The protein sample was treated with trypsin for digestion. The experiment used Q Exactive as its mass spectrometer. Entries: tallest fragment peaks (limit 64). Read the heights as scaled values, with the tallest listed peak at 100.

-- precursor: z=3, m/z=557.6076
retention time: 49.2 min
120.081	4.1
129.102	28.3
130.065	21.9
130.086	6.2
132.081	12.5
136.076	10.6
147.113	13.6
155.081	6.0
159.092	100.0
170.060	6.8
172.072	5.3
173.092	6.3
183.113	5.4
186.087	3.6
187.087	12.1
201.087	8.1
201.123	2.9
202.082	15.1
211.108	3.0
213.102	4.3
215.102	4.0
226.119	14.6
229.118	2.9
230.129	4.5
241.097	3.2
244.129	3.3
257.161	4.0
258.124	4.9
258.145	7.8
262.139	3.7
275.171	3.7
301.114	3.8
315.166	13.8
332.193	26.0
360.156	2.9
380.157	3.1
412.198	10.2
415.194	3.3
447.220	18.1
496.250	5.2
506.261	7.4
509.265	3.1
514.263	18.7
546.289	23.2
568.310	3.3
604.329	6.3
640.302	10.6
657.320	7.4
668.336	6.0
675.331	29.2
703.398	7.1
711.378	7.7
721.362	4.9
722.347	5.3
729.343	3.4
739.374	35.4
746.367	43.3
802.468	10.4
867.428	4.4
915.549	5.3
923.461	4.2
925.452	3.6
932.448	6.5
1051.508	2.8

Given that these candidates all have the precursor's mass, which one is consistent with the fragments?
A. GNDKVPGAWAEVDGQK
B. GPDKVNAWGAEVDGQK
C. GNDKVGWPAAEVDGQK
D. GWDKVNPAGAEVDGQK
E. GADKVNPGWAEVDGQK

A, GNDKVPGAWAEVDGQK. Series b and y, matched ions: 14 for A, 9 for B, 11 for C, 8 for D and 10 for E.

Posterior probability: 99%
Matched peaks: y1 147.11 | y2 275.17 | y3 332.19 | y4 447.22 | y5 546.29 | y6 675.33 | y7 746.37 | y8 932.45 | b2 172.07 | b4 415.19 | b5 514.26 | b7 668.34 | b8 739.37 | b9 925.45 | y1-H2O 129.10 | y1-NH3 130.09 | y2-H2O 257.16 | y2-NH3 258.15 | y3-NH3 315.17 | y6-H2O 657.32 | y7-NH3 729.34 | b5-H2O 496.25 | b8-H2O 721.36 | b8-NH3 722.35 | a8 711.38 | int(PG) 155.08 | int(AE-CO) 173.09 | int(GQ) 186.09 | int(AE) 201.09 | int(EV-CO) 201.12 | int(EV-H2O) 211.11 | int(VD) 215.10 | int(PGA) 226.12 | int(EV) 229.12 | int(AW-CO) 230.13 | int(DK) 244.13 | int(AW) 258.12 | int(DGQ) 301.11 | int(PGAW) 412.20 | Imm-W 159.09